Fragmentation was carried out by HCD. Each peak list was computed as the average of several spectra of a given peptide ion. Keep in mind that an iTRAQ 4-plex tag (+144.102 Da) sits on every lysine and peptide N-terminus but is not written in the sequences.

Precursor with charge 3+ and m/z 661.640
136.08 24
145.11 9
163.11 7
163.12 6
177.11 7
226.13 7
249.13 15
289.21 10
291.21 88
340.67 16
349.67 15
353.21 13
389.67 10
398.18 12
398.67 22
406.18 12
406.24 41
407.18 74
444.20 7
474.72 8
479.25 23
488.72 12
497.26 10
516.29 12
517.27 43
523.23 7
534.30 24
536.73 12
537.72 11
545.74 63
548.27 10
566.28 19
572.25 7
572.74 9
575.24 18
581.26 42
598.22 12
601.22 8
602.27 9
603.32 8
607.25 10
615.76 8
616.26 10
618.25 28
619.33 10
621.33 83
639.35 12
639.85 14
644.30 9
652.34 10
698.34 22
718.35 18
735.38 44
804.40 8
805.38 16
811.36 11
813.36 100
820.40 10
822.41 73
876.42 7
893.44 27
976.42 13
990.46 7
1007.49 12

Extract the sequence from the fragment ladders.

The precursor sits at m/z 661.640 with charge 3+, so the neutral mass is 1981.898 Da.

y-ion ladder, read starting at the C-terminus, from H2O plus a proton (19.018):
y1 291.21: +272.19 = K(+144.10)
y2 406.24: +115.03 = D
y3 534.30: +128.06 = Q
y4 621.33: +87.03 = S
y5 735.38: +114.05 = N
y6 822.41: +87.03 = S
y7 893.44: +71.03 = A
y8 1007.49: +114.05 = N
From the final y ion to the full peptide (MH+): 975.42 = an unread stretch

b series, reading in from the N-terminus, initial value a proton (1.007):
b2 353.21: +352.20 = a gap that could be A + H, after taking off the terminal +144.10
b4 497.26: +144.05 = a gap that could be G + S
b6 698.34: +201.08 = a gap that could be N + S
b7 813.36: +115.02 = D
b8 976.42: +163.06 = Y

Reading, N- to C-terminus: [352.20][144.05][201.08]DYNASNSQDK (unresolved stretches are given as masses).

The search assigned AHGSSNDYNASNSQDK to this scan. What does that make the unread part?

The gap of 352.20 is [+144.1021]-AH, calculated 352.198.
The gap of 144.05 is GS, calculated 144.053.
The gap of 201.08 is SN, calculated 201.075.
Peptide mass: 1981.897 Da (calculated).

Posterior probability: 99%
What each peak is: 136.08 -> immonium Y, 145.11 -> whole tag, 177.11 -> b2++, 249.13 -> b4++, 291.21 -> y1, 340.67 -> b6-H2O++, 349.67 -> b6++, 353.21 -> b2, 398.18 -> b7-H2O++, 398.67 -> b7-NH3++, 406.24 -> y2, 407.18 -> b7++, 479.25 -> b4-H2O, 488.72 -> b8++, 497.26 -> b4, 516.29 -> y3-H2O, 517.27 -> y3-NH3, 534.30 -> y3, 536.73 -> b9-H2O++, 545.74 -> b9++, 566.28 -> b5-H2O, 572.25 -> b10-H2O++, 572.74 -> b10-NH3++, 581.26 -> b10++, 603.32 -> y4-H2O, 615.76 -> b11-H2O++, 616.26 -> b11-NH3++, 621.33 -> y4, 698.34 -> b6, 718.35 -> y5-NH3, 735.38 -> y5, 804.40 -> y6-H2O, 805.38 -> y6-NH3, 813.36 -> b7, 822.41 -> y6, 876.42 -> y7-NH3, 893.44 -> y7, 976.42 -> b8, 990.46 -> y8-NH3, 1007.49 -> y8